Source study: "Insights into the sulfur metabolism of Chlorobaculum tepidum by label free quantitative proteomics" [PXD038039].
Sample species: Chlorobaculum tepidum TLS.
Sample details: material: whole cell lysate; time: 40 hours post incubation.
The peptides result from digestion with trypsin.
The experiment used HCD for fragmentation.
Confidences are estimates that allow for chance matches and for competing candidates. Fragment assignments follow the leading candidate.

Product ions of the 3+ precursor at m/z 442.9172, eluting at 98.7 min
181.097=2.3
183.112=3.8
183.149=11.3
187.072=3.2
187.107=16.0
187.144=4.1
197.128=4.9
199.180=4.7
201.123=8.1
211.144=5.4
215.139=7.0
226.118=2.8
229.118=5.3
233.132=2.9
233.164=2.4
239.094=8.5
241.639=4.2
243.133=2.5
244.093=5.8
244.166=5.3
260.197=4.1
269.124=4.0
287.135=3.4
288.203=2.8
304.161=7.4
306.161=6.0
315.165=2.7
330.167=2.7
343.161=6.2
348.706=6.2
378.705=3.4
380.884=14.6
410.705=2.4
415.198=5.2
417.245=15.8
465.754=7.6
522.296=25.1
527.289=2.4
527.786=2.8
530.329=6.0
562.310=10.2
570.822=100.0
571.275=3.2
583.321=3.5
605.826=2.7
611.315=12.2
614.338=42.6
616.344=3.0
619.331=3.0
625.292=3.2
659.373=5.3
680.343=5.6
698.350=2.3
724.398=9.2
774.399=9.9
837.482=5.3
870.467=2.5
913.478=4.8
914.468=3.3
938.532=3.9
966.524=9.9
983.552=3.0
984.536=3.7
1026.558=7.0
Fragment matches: 304.161: y2 +ER; 417.245: y3 +L; 530.329: y4 +I; 659.373: y5 +E; 774.399: y6 +D; 465.754: y7(2+) +R; 522.296: y8(2+) +L; 570.822: y9(2+) +P; 380.884: y9(3+); 614.338: y10(2+) +S; 187.107: b2 +VS; 287.135: y2-NH3; 913.478: y7-NH3; 1026.558: y8-NH3; 562.310: y9-NH3(2+); 605.826: y10-NH3(2+); 183.149: internal PL-CO; 211.144: internal PL; 215.139: internal EI-CO; 243.133: internal EI; 611.315: internal PLRDE; 724.398: internal PLRDEI
Rank 1: VSPLRDEILER
Reliability: 0.99
Molecular formula: C57H99N17O19; Theoretical neutral mass: 1325.7303 Da; Precursor error: -0.4 ppm; Intensity explained: 65%; Backbone bonds with an ion: 9 of 10; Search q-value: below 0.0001; Protein: AmmeMemoRadiSam system protein B (CT1369, Q8KCP4); Taxon: Chlorobaculum tepidum; Measured neutral mass: 1325.730 Da; Order not shown by the fragments: E10-R11